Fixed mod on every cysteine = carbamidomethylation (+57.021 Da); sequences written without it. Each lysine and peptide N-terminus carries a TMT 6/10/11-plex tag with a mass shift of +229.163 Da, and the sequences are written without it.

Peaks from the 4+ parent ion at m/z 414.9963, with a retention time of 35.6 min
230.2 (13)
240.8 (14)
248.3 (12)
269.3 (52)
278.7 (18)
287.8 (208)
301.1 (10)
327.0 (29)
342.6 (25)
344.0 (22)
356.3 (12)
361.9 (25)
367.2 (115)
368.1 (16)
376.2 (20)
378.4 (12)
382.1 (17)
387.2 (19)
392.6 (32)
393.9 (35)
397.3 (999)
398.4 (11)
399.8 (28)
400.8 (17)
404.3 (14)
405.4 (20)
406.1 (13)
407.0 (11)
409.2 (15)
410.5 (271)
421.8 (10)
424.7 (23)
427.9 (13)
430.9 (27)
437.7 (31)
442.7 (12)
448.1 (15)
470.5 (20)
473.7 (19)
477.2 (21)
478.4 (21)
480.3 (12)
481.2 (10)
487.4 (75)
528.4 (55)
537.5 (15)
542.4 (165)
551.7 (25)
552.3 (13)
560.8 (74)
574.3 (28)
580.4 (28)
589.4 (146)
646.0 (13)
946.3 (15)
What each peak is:
mz,ion
477.2,y2 +TK
574.3,y3 +P
287.8,y3(2+)
437.7,y5(2+) +YH
487.4,y6(2+) +V
560.8,y7(2+) +F
589.4,y8(2+) +G
367.2,b1 +H
269.3,b3(2+) +IG
342.6,b4(2+) +F
542.4,b7(2+) +VYH
580.4,y8-H2O(2+)
410.5,p-H2O(4+)
368.1,b1 M+1
Assignment: HIGFVYHPTK
Chance of being right: 0.99
Could also be: none
Elemental formula: C74[13C]8H123N17[15N]2O17; Theoretical neutral mass: 1655.9553 Da; Precursor mass error: +0.5 ppm; Explained intensity: 42%; Cleavages seen: 7 of 9; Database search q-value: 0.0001; Taxon: Mus musculus; Residues whose order the peaks leave open: Y6-H7, T9-K10

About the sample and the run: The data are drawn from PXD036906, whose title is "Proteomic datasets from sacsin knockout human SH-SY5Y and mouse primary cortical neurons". Organism(s): Mus musculus. For digestion, trypsin was used. The method of fragmentation was CID. Low-resolution MS/MS; allow 0.5 m/z on fragment masses.